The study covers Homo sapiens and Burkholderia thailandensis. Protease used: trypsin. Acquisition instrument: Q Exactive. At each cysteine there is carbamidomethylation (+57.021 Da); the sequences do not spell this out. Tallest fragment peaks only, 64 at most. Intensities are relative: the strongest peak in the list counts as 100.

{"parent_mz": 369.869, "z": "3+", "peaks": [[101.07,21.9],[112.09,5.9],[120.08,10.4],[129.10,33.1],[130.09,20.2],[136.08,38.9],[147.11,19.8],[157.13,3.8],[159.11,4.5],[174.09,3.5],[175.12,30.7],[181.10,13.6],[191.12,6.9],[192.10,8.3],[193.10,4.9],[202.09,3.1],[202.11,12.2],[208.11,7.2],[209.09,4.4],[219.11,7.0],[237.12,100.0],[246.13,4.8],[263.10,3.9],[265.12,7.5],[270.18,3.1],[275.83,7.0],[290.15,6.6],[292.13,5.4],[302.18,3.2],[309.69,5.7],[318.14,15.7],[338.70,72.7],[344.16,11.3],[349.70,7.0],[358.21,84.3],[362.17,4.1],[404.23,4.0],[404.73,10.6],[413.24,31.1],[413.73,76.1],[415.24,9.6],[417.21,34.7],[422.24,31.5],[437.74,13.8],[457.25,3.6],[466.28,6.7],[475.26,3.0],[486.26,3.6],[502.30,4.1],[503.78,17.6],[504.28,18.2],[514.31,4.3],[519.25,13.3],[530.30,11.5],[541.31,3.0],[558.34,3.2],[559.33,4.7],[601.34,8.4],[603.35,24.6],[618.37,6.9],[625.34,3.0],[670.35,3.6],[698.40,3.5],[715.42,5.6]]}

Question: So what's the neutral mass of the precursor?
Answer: That works out to 1106.585 Da: (m/z − 1.00728) × 3.

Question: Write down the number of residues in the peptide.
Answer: 9 residues in total.

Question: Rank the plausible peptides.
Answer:
1. TYQPSVTRR | 99%

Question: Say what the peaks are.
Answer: 175.12 -> y_1, 618.37 -> y_5, 309.69 -> y_5++, 715.42 -> y_6, 358.21 -> y_6++, 422.24 -> y_7++, 503.78 -> y_8++, 265.12 -> b_2, 415.24 -> y_3-NH3, 514.31 -> y_4-NH3, 601.34 -> y_5-NH3, 698.40 -> y_6-NH3, 349.70 -> y_6-NH3++, 413.24 -> y_7-H2O++, 413.73 -> y_7-NH3++, 237.12 -> a_2, 292.13 -> YQ internal, 541.31 -> PSVTR internal, 101.07 -> immonium Q, 112.09 -> immonium R-NH3, 136.08 -> immonium Y, 504.28 -> y_8++ M+1

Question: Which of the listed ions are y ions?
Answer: y1, y5, y6, y7 and y8.

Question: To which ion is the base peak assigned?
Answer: It is a_2 at m/z 237.12: the first 2 residues (TY), charge 1+, minus CO.

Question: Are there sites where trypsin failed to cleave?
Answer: Yes, 1; the enzyme did not cut after R8.

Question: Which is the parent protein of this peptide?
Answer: Large ribosomal subunit protein bL34 (rpmH, Q2STL7, Burkholderia thailandensis), residues 4 to 12.